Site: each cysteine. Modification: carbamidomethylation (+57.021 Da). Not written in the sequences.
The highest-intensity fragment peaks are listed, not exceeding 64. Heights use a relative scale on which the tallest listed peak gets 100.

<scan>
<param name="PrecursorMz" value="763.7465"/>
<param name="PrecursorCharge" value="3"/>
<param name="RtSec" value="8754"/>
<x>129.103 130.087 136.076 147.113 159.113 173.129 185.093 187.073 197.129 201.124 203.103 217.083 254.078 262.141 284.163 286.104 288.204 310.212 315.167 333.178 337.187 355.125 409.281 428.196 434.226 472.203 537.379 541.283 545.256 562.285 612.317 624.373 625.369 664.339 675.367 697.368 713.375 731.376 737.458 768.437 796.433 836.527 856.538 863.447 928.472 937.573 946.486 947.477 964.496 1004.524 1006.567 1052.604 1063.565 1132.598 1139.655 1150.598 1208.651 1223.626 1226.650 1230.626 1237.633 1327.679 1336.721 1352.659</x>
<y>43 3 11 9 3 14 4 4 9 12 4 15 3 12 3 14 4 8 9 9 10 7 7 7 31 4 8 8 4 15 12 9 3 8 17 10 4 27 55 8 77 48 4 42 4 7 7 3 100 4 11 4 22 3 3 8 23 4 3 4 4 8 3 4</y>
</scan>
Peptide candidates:
* ADIKPVIVTDSSVTTSLQTADK	high, 99%
Elemental formula: C98H169N25O37
Mass error: +2.9 ppm
Explained intensity: 67%
Protein match: PHD finger protein 12 (PHF12, Q96QT6)
Measured neutral mass: 2288.218 Da
Order not fixed by the main ion series: A1-D2, I3-V6, T15-S16
What each peak is:
* 129.103 = y1-H2O
* 130.087 = y1-NH3
* 147.113 = y1
* 173.129 = int(VT-CO)
* 185.093 = int(TT-H2O)
* 187.073 = b2
* 197.129 = int(PV)
* 201.124 = int(VT)
* 203.103 = int(TT)
* 217.083 = int(TD)
* 262.141 = y2
* 310.212 = int(PVI)
* 315.167 = y3-H2O
* 333.178 = y3
* 409.281 = int(PVIV)
* 434.226 = y4
* 545.256 = y5-NH3
* 562.285 = y5
* 624.373 = b6
* 675.367 = y6
* 737.458 = b7
* 836.527 = b8
* 863.447 = y8
* 937.573 = b9
* 946.486 = y9-H2O
* 947.477 = y9-NH3
* 964.496 = y9
* 1052.604 = b10
* 1063.565 = y10
* 1132.598 = y11-H2O
* 1150.598 = y11
* 1208.651 = b12-H2O
* 1237.633 = y12
* 1352.659 = y13

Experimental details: Sampled organism(s): Homo sapiens. The sample: strain: HEK293T; material: cells; method: Q Exactive, data-dependent MS/MS. Protease: trypsin. For these spectra the fragmentation method was HCD.